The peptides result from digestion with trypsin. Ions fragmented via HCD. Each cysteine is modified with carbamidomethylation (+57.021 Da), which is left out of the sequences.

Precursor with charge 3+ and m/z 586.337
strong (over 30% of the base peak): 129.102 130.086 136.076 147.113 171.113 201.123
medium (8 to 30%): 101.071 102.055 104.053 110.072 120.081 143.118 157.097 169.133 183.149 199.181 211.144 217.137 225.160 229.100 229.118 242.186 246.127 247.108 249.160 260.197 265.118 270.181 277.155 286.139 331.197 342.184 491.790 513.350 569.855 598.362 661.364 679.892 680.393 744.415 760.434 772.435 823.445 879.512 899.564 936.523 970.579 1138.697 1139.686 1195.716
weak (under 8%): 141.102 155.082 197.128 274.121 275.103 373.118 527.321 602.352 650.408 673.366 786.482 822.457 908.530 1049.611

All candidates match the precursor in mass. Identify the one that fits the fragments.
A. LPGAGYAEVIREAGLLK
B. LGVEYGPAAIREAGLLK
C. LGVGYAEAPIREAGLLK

Result: B, LGVEYGPAAIREAGLLK.

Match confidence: 99%
Fragment matches: imm E = 102.055, y1-18 = 129.102, y1-17 = 130.086, imm Y = 136.076, a2 = 143.118, y1 = 147.113, b2 = 171.113, a3 = 242.186, y2 = 260.197, b3 = 270.181, int. GVE = 286.139, y11^2+ = 569.855, y12^2+ = 598.362, y13^2+ = 679.892, y13^2+ iso1 = 680.393, y14^2+ = 744.415, y7 = 786.482, y16^2+ = 822.457, y8 = 899.564, y11 = 1138.697, y12 = 1195.716